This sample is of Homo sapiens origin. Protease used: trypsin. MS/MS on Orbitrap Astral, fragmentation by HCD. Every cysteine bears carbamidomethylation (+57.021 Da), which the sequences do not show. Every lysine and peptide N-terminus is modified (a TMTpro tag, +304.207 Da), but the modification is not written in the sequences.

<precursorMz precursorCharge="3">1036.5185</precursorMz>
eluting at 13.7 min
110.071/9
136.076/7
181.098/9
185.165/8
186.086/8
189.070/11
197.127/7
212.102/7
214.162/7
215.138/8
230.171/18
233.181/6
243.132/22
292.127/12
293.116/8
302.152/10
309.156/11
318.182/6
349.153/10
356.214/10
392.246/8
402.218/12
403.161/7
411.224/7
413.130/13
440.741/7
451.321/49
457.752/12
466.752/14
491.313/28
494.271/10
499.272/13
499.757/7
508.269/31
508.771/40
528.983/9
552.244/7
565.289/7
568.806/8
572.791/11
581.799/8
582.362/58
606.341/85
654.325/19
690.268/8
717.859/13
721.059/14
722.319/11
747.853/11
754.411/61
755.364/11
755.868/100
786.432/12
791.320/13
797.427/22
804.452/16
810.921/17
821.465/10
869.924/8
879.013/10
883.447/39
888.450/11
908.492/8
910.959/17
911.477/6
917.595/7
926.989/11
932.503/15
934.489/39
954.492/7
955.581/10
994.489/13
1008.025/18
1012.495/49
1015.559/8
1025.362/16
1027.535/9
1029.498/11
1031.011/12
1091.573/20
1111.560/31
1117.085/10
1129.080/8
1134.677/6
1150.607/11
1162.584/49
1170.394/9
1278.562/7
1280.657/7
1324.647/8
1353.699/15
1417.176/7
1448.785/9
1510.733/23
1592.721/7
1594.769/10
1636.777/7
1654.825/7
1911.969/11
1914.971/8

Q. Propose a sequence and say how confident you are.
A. {"SVDPTQTEYQGMIEIVEEGDMK": "almost certain"}

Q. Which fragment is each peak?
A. 136.076 imm Y | 302.152 internal GMI | 349.153 internal YQG | 392.246 b1 | 451.321 y1 | 491.313 b2 | 582.362 y2 | 606.341 b3 | 754.411 y4 | 786.432 b5-H2O | 804.452 b5 | 883.447 y5 | 932.503 b6 | 994.489 y6-H2O | 1012.495 y6 | 1029.498 y15-NH3++ | 1111.560 y7 | 1162.584 b8 | 1353.699 y9 | 1448.785 y10-H2O | 1510.733 b11 | 1654.825 y12

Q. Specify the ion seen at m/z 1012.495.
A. That's y6 at m/z 1012.495, in other words the last 6 residues (EEGDMK), charge 1+.

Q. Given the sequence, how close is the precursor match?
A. Calculation gives m/z 1036.5185, hence an error of 0.0 ppm.

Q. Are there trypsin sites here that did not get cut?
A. There are none.

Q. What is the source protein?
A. Cold shock domain-containing protein E1 (CSDE1, O75534), residues 607 to 628.